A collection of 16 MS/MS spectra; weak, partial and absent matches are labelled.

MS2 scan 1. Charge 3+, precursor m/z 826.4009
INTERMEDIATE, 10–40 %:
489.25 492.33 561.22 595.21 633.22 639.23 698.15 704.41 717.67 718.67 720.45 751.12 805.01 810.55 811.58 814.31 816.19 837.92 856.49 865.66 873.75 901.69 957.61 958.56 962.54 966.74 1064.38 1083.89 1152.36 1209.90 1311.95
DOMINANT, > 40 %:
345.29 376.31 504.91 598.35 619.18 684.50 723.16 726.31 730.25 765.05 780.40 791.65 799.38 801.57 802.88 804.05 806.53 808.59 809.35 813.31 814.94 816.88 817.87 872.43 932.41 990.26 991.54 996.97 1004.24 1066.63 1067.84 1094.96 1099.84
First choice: (+229.16)-YDGTVAEVEDYGFAWQAGLR selected as M+1
Confidence: 30%
Precursor neutral mass: 2476.181 Da (M+1 peak)
Peak labels:
mz,ion
345.29,y3
730.25,y6
801.57,y7
856.49,y15++
873.75,b14++
966.74,b15++
1064.38,b8
1066.63,b17++
1094.96,b18++

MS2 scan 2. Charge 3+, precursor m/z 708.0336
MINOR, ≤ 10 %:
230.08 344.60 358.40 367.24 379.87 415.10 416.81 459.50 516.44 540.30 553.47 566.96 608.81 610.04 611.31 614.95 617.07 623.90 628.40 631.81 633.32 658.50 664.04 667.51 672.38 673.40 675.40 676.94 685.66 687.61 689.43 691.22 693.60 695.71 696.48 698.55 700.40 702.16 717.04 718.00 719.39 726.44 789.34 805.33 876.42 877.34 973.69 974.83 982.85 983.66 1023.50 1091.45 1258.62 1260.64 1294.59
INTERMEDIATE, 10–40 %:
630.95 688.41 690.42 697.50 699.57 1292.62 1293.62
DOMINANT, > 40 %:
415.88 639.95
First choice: (+229.16)-K(+229.16)QN(+0.98)SNSQSTPGSSGQR
Confidence: 90%
Explained intensity: 38%
Cleavages seen: 5 of 15
Precursor neutral mass: 2121.079 Da
Order not fixed by the main ion series: K1-N3, S4-N5, S6-Q7, P10-R16
Peak labels:
mz,ion
415.88,b3++
667.51,b8++
687.61,a2
688.41,y7
689.43,y7 isotope
697.50,b2-H2O
702.16,precursor-H2O+++
718.00,b9++
789.34,y8
876.42,y9
877.34,y9 isotope
1091.45,y11
1292.62,y13
1293.62,y13 isotope

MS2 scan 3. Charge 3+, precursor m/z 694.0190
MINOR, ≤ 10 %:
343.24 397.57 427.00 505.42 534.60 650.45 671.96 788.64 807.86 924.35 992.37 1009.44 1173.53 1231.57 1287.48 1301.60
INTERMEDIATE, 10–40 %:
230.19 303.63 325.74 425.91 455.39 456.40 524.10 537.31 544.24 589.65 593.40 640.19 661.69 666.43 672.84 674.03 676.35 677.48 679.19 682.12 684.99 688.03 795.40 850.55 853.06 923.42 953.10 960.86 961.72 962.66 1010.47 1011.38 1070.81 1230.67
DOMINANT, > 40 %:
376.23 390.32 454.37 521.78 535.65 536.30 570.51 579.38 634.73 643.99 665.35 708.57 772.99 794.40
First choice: (+229.16)-IIH(+57.02)EAGYSEEEC(+57.02)K(+229.16)
Confidence: 70%
Next best: (+229.16)-IIHE(+57.02)AGYSEEEC(+57.02)K(+229.16) (confidence 5%)
These differ only in where the modification sits.
Precursor neutral mass: 2079.035 Da
Peak labels under the best match:
mz,ion
325.74,b3++
343.24,b1
376.23,y1
390.32,b4++
425.91,b5++
454.37,b6++
456.40,b2
535.65,b7++
536.30,y2
537.31,y2 isotope
570.51,b8-H2O++
579.38,b8++
643.99,b9++
650.45,b3
665.35,y3
666.43,y3 isotope
688.03,precursor-H2O+++
708.57,b10++
772.99,b11++
794.40,y4
795.40,y4 isotope
850.55,b5
853.06,b12++
923.42,y5
924.35,y5 isotope
1010.47,y6
1011.38,y6 isotope
1173.53,y7
1230.67,y8
1231.57,y8 isotope
1301.60,y9

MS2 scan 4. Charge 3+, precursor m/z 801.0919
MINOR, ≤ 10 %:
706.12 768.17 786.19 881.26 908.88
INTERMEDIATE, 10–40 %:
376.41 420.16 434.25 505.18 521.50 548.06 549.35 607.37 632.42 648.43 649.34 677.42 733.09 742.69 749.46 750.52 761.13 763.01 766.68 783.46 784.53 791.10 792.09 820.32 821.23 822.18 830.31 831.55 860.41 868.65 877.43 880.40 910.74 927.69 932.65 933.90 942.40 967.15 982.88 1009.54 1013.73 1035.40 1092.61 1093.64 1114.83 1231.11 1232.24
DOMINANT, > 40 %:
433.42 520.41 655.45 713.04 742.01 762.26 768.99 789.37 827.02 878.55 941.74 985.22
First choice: (+229.16)-H(+57.02)ELTEISNVDVETQSGK(+229.16)
Confidence: 55%
Next best: (+229.16)-HE(+57.02)LTEISNVDVETQSGK(+229.16) (confidence 5%)
These differ only in where the modification sits.
Precursor neutral mass: 2400.254 Da
Peak labels under the best match:
mz,ion
376.41,y1
433.42,y2
434.25,y2 isotope
520.41,y3
521.50,y3 isotope
648.43,y4
655.45,b9++
713.04,b10++
749.46,y5
750.52,y5 isotope
762.26,b11++
827.02,b12++
868.65,y14++ or b13-H2O++
877.43,b13++
878.55,y6
932.65,b14-H2O++
941.74,b14++
985.22,b15++
1009.54,b6
1013.73,b16++
1092.61,y8
1093.64,y8 isotope

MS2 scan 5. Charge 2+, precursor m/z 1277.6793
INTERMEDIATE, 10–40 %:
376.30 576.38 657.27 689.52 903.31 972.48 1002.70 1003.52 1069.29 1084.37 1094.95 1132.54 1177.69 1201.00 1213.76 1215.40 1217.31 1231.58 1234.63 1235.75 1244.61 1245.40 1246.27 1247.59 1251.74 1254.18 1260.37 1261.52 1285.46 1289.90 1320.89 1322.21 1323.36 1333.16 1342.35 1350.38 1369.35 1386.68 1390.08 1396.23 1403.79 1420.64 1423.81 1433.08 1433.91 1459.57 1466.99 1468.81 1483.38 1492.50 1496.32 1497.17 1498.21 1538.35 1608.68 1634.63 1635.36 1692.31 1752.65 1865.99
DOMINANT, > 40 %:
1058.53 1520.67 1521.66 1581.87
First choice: (+229.16)-QEIEC(+57.02)QN(+0.98)QEYSLLLSIK(+229.16)
Confidence: 40%
Next best: (+229.16)-Q(+0.98)EIEC(+57.02)QNQEYSLLLSIK(+229.16) (confidence 10%); (+229.16)-QEIEC(+57.02)QNQ(+0.98)EYSLLLSIK(+229.16) (confidence 5%)
These differ only in where the modification sits.
Precursor neutral mass: 2553.344 Da
Peak labels under the best match:
mz,ion
376.30,y1
576.38,y3
689.52,y4
1002.70,y7
1132.54,b7
1752.65,b12
1865.99,b13

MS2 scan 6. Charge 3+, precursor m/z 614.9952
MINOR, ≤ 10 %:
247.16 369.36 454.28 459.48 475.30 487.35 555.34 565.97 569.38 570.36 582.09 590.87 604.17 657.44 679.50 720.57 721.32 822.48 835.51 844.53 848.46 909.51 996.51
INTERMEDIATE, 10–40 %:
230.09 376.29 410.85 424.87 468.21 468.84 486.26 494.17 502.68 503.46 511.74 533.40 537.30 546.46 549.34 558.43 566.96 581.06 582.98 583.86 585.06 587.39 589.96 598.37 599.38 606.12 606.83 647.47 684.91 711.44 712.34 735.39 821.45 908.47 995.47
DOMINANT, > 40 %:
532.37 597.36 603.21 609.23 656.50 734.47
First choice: (+229.16)-QQPQHSSSSN(+0.98)GVK(+229.16)
Confidence: 99%
Explained intensity: 58%
Cleavages seen: 10 of 12
Protein's organism: Homo sapiens
Precursor neutral mass: 1841.964 Da
Order not fixed by the main ion series: Q1-Q2, P3-Q4
Peak labels:
mz,ion
376.29,y1
424.87,b5++
459.48,b6-H2O++
468.21,b6++
475.30,y2
486.26,b2
487.35,b2 isotope
511.74,b7++
532.37,y3
533.40,y3 isotope
546.46,b8-H2O++
555.34,a3 or b8++
566.96,y9++
589.96,b9-H2O++
609.23,precursor-H2O+++
647.47,y4
656.50,b10++
679.50,y11++
684.91,b11++
711.44,b4
712.34,b4 isotope
734.47,y5
735.39,y5 isotope
821.45,y6
822.48,y6 isotope
848.46,b5
908.47,y7
909.51,y7 isotope
995.47,y8
996.51,y8 isotope

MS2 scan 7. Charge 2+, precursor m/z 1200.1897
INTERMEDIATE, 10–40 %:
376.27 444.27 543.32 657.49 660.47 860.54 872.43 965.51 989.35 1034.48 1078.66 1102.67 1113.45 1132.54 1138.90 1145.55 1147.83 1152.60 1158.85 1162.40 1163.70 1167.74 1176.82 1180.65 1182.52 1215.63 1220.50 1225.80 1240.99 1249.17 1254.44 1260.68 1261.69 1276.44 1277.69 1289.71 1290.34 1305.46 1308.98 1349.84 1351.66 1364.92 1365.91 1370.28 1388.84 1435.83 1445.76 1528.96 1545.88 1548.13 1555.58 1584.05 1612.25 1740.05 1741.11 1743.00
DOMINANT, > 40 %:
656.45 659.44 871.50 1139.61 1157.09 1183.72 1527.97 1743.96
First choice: (+229.16)-VDVIPVTAINLYPDGPEK(+229.16) selected as M+1
Confidence: 99%
Explained intensity: 38%
Cleavages seen: 9 of 17
Protein's organism: Homo sapiens
Precursor neutral mass: 2398.365 Da (M+1 peak)
Order not fixed by the main ion series: V1-D2, P5-T7, A8-I9, N10-L11, P13-D14, G15-E17
Peak labels:
mz,ion
376.27,y1
444.27,b2
543.32,b3
656.45,b4
657.49,b4 isotope
659.44,y4
660.47,y4 isotope
871.50,y6
872.43,y6 isotope
1034.48,y7
1261.69,y9
1364.92,b11
1365.91,b11 isotope
1445.76,y11
1527.97,b12
1528.96,b12 isotope
1740.05,b14
1743.00,y14

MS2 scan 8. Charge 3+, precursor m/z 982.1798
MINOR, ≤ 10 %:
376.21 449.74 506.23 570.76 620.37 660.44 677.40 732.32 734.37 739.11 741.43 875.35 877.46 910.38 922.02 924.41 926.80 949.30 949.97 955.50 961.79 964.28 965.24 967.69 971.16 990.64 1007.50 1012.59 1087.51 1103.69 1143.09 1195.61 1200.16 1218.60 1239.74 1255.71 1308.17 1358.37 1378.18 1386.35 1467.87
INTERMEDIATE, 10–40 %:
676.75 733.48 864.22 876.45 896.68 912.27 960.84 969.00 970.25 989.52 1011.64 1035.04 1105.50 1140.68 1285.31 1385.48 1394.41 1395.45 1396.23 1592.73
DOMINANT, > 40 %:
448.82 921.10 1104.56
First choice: (+229.16)-TSQNSELN(+0.98)NMQDLVEDYK(+229.16)K(+229.16)
Confidence: 95%
Explained intensity: 64%
Cleavages seen: 14 of 18
Protein's organism: Homo sapiens
Precursor neutral mass: 2943.518 Da
Order not fixed by the main ion series: T1-Q3, S5-E6, M10-Q11
Peak labels:
mz,ion
376.21,y1
448.82,y3++
506.23,y4++
620.37,y6++
660.44,b4
676.75,y7++
733.48,y2
734.37,y2 isotope
864.22,y10++
876.45,b6
877.46,b6 isotope
896.68,y3
921.10,y11++
967.69,b15++
989.52,b7
990.64,b7 isotope
1011.64,y4
1012.59,y4 isotope
1035.04,y13++
1087.51,b8-NH3
1104.56,b8
1105.50,b8 isotope
1140.68,y5
1143.09,y15++
1200.16,y16++
1218.60,b9
1239.74,y6
1285.31,b18++
1467.87,y8
1592.73,b12

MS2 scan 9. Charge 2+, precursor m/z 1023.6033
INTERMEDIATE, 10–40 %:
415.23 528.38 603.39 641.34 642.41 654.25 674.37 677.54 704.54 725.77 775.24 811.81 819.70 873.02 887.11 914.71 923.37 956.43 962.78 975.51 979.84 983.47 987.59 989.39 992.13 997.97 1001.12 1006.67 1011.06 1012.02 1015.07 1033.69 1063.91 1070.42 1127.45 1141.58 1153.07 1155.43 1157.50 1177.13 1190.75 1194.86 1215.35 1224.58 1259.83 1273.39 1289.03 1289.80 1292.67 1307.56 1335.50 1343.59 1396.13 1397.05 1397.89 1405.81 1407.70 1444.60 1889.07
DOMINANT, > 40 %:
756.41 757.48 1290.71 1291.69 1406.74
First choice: (+229.16)-ANLIN(+0.98)NIFELAGLGK(+229.16)
Confidence: 95%
Explained intensity: 24%
Cleavages seen: 7 of 14
Protein's organism: Homo sapiens
Precursor neutral mass: 2045.192 Da
Order not fixed by the main ion series: A1-N2, N6-I7, F8-L10, G12-K15
Peak labels:
mz,ion
415.23,b2
528.38,b3
603.39,y4
641.34,b4
674.37,y5
756.41,b5
757.48,b5 isotope
983.47,b7
1290.71,y10
1405.81,y11

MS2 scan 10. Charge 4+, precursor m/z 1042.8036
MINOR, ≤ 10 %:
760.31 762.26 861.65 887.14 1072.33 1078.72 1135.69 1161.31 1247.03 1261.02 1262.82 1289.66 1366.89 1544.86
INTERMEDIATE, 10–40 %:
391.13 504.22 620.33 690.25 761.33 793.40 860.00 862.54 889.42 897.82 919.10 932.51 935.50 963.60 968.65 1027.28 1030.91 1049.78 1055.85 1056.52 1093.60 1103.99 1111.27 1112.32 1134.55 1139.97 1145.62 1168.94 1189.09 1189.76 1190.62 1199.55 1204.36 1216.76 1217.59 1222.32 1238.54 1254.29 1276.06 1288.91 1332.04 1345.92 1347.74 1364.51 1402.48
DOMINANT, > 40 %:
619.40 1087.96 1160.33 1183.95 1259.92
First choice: (+229.16)-FEAPEALFQPHLINVEGVGVAELLFNTIQAADIDTR selected as M+1
Confidence: 85%
Explained intensity: 31%
Cleavages seen: 17 of 35
Protein's organism: Homo sapiens
Precursor neutral mass: 4167.185 Da (M+1 peak)
Order not fixed by the main ion series: F1-F8, P10-N14, E16-V18, A21-E22, N26-I28, D34-R36
Peak labels:
mz,ion
391.13,y3
504.22,y4
619.40,y5
620.33,y5 isotope
690.25,y6
761.33,y7
889.42,y8
919.10,b14++
968.65,b15++
1111.27,b18++
1134.55,b8
1135.69,b8 isotope
1139.97,b19++
1189.09,b20++
1199.55,y11-H2O
1217.59,y11
1262.82,b9
1289.66,b22++
1345.92,b23++
1364.51,y12
1402.48,b24++

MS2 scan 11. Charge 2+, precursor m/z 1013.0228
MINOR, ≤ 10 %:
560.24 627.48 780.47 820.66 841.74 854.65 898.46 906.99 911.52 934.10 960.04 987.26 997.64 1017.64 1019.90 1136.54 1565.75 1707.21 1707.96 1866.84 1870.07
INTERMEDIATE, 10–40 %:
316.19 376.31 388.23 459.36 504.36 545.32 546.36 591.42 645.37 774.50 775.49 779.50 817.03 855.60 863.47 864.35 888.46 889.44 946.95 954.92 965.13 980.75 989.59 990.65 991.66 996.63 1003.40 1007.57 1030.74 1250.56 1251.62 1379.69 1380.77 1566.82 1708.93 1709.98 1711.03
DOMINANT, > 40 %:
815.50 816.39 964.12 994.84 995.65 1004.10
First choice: (+229.16)-SAASVENEPMSTSQK(+229.16) selected as M+1
Confidence: 99%
Explained intensity: 30%
Cleavages seen: 12 of 14
Protein's organism: Homo sapiens
Precursor neutral mass: 2024.031 Da (M+1 peak)
Order not fixed by the main ion series: P9-M10, S11-T12
Peak labels:
mz,ion
376.31,y1
388.23,b2
459.36,b3
504.36,y2
546.36,b4
591.42,y3
627.48,b5-H2O
645.37,b5
774.50,b6
775.49,b6 isotope
779.50,y5
780.47,y5 isotope
854.65,y14++
888.46,b7
989.59,y7-H2O or a8
990.65,y7-NH3
991.66,y7-NH3 isotope
1003.40,precursor-H2O++
1007.57,y7
1017.64,b8
1136.54,y8
1250.56,y9
1251.62,y9 isotope
1379.69,y10
1380.77,y10 isotope
1565.75,y12

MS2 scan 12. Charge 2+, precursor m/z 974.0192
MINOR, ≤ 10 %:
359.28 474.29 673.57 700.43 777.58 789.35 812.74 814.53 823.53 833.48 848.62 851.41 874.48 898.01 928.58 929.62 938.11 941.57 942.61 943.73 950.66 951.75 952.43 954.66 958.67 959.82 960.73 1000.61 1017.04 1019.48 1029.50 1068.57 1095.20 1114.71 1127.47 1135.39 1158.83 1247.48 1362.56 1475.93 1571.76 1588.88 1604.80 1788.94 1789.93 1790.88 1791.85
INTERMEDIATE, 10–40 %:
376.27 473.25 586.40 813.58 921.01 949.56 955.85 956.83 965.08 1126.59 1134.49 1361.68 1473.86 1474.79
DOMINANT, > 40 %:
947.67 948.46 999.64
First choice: (+229.16)-AGDISC(+57.02)N(+0.98)ADINPLK(+229.16)
Confidence: 99%
Explained intensity: 43%
Cleavages seen: 8 of 13
Protein's organism: Homo sapiens
Precursor neutral mass: 1946.024 Da
Order not fixed by the main ion series: A1-D3, S5-C6, N11-L13
Peak labels:
mz,ion
359.28,y1-NH3
376.27,y1
473.25,b3
474.29,b3 isotope
586.40,y3 or b4
700.43,y4
813.58,y5
814.53,y5 isotope
833.48,b6
928.58,y6
929.62,y6 isotope
965.08,precursor-H2O++
999.64,y7
1000.61,y7 isotope
1019.48,b8
1114.71,y8
1134.49,b9
1135.39,b9 isotope
1247.48,b10
1361.68,y10
1362.56,y10 isotope
1474.79,y11
1475.93,y11 isotope

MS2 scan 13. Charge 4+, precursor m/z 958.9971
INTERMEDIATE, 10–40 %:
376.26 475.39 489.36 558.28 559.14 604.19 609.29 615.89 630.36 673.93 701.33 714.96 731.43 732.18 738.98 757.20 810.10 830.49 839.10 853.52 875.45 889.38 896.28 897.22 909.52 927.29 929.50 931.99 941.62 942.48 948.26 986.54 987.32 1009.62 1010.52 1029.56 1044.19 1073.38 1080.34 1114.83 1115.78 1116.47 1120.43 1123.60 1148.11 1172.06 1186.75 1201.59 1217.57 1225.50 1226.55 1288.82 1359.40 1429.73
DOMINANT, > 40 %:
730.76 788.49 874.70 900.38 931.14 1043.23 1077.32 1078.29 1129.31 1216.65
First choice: (+229.16)-LEK(+229.16)EEEEDDGDLPVVAEFVDERPEEVK(+229.16) selected as M+1
Confidence: 99%
Explained intensity: 48%
Cleavages seen: 14 of 26
Protein's organism: Homo sapiens
Precursor neutral mass: 3831.959 Da (M+1 peak)
Order not fixed by the main ion series: L1-E6, E7-D8, G10-D11, P13-V15, A16-E17, F18-V19, P23-E24
Peak labels:
mz,ion
376.26,y1
475.39,y2
558.28,y7++
604.19,y3
615.89,y8++
730.76,b8++
738.98,y10++
788.49,b9++
830.49,y5
839.10,y12++
874.70,b11++
931.14,b12++
941.62,b4-NH3
942.48,b4-NH3 isotope
986.54,y6
1043.23,y16++
1078.29,b15++
1129.31,y18++
1186.75,y19++
1216.65,b6
1217.57,b6 isotope
1359.40,b20++

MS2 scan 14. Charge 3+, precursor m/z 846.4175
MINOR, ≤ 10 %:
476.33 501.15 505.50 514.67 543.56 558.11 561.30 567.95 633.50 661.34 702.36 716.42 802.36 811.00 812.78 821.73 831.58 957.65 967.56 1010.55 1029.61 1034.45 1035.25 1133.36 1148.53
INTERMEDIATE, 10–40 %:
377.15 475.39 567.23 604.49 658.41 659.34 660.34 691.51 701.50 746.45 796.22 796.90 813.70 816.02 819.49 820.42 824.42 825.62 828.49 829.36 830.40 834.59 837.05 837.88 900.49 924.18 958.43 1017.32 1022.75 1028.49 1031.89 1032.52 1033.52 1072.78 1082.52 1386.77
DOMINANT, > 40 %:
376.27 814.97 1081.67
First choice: (+229.16)-AEASIQAGAGDGEW(+15.99)EESEVK(+229.16)
Confidence: 70%
Precursor neutral mass: 2536.231 Da
Peak labels:
mz,ion
376.27,y1
377.15,y1 isotope
475.39,y2
476.33,y2 isotope
501.15,b3
543.56,b10++
604.49,y3
691.51,y4
701.50,b5
702.36,b5 isotope
746.45,y11-H2O++
802.36,y5-H2O
819.49,y13++
829.36,b6
900.49,b7
924.18,b16++
957.65,b8
958.43,b17-H2O++
967.56,b17++
1028.49,b9
1029.61,b9 isotope
1031.89,b18++
1081.67,b19++
1386.77,b13

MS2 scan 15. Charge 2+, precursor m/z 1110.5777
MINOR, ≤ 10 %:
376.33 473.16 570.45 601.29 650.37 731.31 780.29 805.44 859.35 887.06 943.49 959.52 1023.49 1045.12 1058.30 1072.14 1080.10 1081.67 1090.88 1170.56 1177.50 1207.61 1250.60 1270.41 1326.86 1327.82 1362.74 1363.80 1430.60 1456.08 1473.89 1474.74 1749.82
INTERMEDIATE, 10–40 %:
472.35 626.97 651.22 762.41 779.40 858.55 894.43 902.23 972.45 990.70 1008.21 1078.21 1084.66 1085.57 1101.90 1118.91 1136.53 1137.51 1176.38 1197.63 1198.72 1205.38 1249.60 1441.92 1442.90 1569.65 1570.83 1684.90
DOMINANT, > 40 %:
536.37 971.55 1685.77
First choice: (+229.16)-LEEEQIILEDQN(+0.98)C(+57.02)K(+229.16)
Confidence: 95%
Next best: (+229.16)-LEEEQIILEDQ(+0.98)NC(+57.02)K(+229.16) (confidence 5%)
These differ only in where the modification sits.
Explained intensity: 66%
Cleavages seen: 11 of 13
Protein's organism: Homo sapiens
Precursor neutral mass: 2219.141 Da
Order not fixed by the main ion series: L1-E2, E4-Q5
Peak labels under the best match:
mz,ion
376.33,y1
472.35,b2
536.37,y2
601.29,b3
651.22,y3
762.41,y4-NH3
779.40,y4
780.29,y4 isotope
858.55,b5
859.35,b5 isotope
894.43,y5
943.49,a6
971.55,b6
972.45,b6 isotope
1023.49,y6
1084.66,b7
1085.57,b7 isotope
1101.90,precursor-H2O++
1136.53,y7
1137.51,y7 isotope
1197.63,b8
1198.72,b8 isotope
1249.60,y8
1250.60,y8 isotope
1326.86,b9
1327.82,b9 isotope
1362.74,y9
1363.80,y9 isotope
1441.92,b10
1473.89,y10-NH3
1684.90,b12
1685.77,b12 isotope

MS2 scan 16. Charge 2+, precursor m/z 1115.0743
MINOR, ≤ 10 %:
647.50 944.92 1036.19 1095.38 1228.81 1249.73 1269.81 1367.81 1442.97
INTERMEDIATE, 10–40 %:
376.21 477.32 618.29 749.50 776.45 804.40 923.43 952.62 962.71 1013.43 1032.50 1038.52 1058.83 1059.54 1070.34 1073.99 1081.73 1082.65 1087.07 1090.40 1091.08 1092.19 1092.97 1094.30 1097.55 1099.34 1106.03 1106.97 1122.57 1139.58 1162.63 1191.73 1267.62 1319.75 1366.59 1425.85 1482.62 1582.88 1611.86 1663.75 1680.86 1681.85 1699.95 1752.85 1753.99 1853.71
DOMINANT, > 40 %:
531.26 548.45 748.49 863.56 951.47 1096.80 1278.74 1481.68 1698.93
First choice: (+229.16)-GEN(+0.98)SWFSTQVDTVATK(+229.16)
Confidence: 95%
Explained intensity: 70%
Cleavages seen: 13 of 15
Protein's organism: Homo sapiens
Precursor neutral mass: 2228.134 Da
Order not fixed by the main ion series: G1-N3
Peak labels:
mz,ion
376.21,y1
477.32,y2
531.26,b3
548.45,y3
618.29,b4
647.50,y4
748.49,y5
749.50,y5 isotope
776.45,a5
804.40,b5
863.56,y6
923.43,a6
951.47,b6
952.62,b6 isotope
962.71,y7
1038.52,b7
1106.03,precursor-H2O++
1122.57,b8-NH3
1139.58,b8
1191.73,y9
1267.62,b9
1278.74,y10
1366.59,b10
1425.85,y11
1481.68,b11
1482.62,b11 isotope
1582.88,b12
1611.86,y12
1663.75,b13-H2O
1680.86,y13-H2O
1681.85,b13
1698.93,y13
1699.95,y13 isotope
1752.85,b14
1753.99,b14 isotope

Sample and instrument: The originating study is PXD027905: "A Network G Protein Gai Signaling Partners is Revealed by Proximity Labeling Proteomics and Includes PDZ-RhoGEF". Sample from Homo sapiens. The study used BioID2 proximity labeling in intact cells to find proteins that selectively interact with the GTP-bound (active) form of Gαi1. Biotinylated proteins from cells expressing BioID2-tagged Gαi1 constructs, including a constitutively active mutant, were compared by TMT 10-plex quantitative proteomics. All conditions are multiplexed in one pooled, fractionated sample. Proteins were subjected to digestion with trypsin. Mass spectrometer Orbitrap Fusion, fragmentation CID. Fragments were measured at unit resolution, so match them within 0.5 m/z.